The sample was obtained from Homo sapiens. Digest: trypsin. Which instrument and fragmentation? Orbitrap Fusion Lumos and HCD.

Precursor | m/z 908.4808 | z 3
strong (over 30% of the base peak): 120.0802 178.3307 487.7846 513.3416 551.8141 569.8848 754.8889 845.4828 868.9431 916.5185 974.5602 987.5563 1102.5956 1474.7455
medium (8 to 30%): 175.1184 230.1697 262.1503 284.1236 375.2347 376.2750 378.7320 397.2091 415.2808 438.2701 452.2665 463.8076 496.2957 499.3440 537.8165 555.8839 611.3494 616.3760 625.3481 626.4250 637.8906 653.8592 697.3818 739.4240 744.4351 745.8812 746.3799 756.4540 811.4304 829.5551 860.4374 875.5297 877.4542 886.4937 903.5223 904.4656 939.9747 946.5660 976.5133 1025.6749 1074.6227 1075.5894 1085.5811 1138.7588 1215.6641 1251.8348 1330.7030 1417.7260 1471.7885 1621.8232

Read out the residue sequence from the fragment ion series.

Precursor m/z 908.4808, charge 3+, neutral mass 2722.421 Da.

y-ion ladder, read starting at the C-terminus, from H2O plus a proton (19.018):
y1 175.1184: +156.1006 = R
y2 262.1503: +87.0319 = S
y3 375.2347: +113.0844 = L/I
y5 616.3760: +241.1413 = a mass that would fit L/I + Q
y6 744.4351: +128.0591 = Q
y7 845.4828: +101.0477 = T
y8 916.5185: +71.0357 = A
y9 987.5563: +71.0378 = A
y10 1102.5956: +115.0393 = D
y11 1215.6641: +113.0685 = L/I
y12 1330.7030: +115.0389 = D
y13 1417.7260: +87.0230 = S
y14 1474.7455: +57.0195 = G
Difference between MH+ and the last y ion: 1248.68 = a stretch of undetermined residues

b series, N-terminal end first, starting from the mass of a proton (1.007):
b(n) 756.4540: +755.4467 = a stretch of undetermined residues
b(n) 903.5223: +147.0683 = F
b(n) 974.5602: +71.0379 = A

Between the cleavages of b 974.5602 and y 1474.7455, by the precursor mass: 275.13 = a mass that would fit F + Q

Sequence with mass gaps: <gap 755.4467>FA<gap 275.13>GSDLDAATQ<gap 241.1413>LSR. Any L could be I.

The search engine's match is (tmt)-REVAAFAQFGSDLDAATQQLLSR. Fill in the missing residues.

(tmt)-REVAA accounts for the 755.4467 gap (calc. 755.449).
QF accounts for the 275.13 gap (calc. 275.127).
QL accounts for the 241.1413 gap (calc. 241.143).
The peptide's calculated mass is 2722.424 Da.

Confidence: 99%
Labelled peaks: 175.12 -> y1; 262.15 -> y2; 375.23 -> y3; 616.38 -> y5; 744.44 -> y6; 845.48 -> y7; 916.52 -> y8; 987.56 -> y9; 1102.60 -> y10; 1215.66 -> y11; 1330.70 -> y12; 1417.73 -> y13; 1474.75 -> y14; 756.45 -> b5; 378.73 -> b5(2+); 903.52 -> b6; 452.27 -> b6(2+); 974.56 -> b7; 487.78 -> b7(2+); 551.81 -> b8(2+); 625.35 -> b9(2+); 653.86 -> b10(2+); 697.38 -> b11(2+); 754.89 -> b12(2+); 811.43 -> b13(2+); 868.94 -> b14(2+); 904.47 -> b15(2+); 939.97 -> b16(2+); 739.42 -> b5-NH3; 886.49 -> b6-NH3; 1085.58 -> b8-NH3; 745.88 -> b12-H2O(2+); 746.38 -> b12-NH3(2+); 860.44 -> b14-NH3(2+); 875.53 -> a6; 946.57 -> a7; 120.08 -> imm F; 230.17 -> tag ion